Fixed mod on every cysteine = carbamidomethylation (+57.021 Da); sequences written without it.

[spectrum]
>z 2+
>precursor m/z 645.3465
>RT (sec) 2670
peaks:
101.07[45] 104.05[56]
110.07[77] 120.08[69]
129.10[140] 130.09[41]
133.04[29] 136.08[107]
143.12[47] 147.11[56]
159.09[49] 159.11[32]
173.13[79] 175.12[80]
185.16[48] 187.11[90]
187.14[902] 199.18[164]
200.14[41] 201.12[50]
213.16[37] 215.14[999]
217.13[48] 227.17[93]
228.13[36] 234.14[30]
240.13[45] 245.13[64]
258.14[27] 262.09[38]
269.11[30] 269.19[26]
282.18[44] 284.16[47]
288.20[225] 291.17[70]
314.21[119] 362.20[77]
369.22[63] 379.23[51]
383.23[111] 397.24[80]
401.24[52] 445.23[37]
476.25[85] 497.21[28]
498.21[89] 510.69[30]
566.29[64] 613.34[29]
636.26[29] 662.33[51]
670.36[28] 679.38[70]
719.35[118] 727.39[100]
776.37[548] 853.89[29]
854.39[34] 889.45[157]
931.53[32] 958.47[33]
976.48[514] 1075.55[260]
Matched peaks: [(215.14, "b2"), (187.14, "a2"), (776.37, "y8"), (976.48, "y10"), (1075.55, "y11"), (889.45, "y9"), (129.10, "y1-H2O"), (314.21, "b3"), (719.35, "y7"), (383.23, "b4-H2O"), (187.11, "int(VS)"), (476.25, "y5"), (173.13, "int(SL-CO)"), (362.20, "y4"), (291.17, "y3"), (147.11, "y1"), (401.24, "b4"), (662.33, "y6"), (201.12, "int(SL)"), (159.09, "imm. W"), (185.16, "int(LV-CO)"), (240.13, "int(SLG-H2O)"), (130.09, "y1-NH3"), (445.23, "y9 2+"), (213.16, "int(LV)"), (228.13, "int(LGG)"), (958.47, "y10-H2O"), (159.11, "int(VS-CO)"), (234.14, "y2"), (258.14, "int(SLG)")]
Peptide: TLVSLGGWNAGSK, 99%
PTMs: none; Molecular formula: C57H92N16O18; Calculated monoisotopic mass: 1288.6776 Da; Mass error: +0.7 ppm; Intensity explained: 70%; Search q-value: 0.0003; Source protein: chitinase (PSYICH_LOCUS11737, A0A9P0CX17); Observed mass: 1288.678 Da; Order taken from the database: T1-L2

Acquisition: Species of origin: Psylliodes chrysocephalus. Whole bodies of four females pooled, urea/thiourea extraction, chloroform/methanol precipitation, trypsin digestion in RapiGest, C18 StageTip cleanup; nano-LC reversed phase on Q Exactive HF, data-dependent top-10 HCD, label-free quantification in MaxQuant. The sample: material: whole body, adult females (pool of 4). Cleavage enzyme: trypsin. Dissociation method: HCD.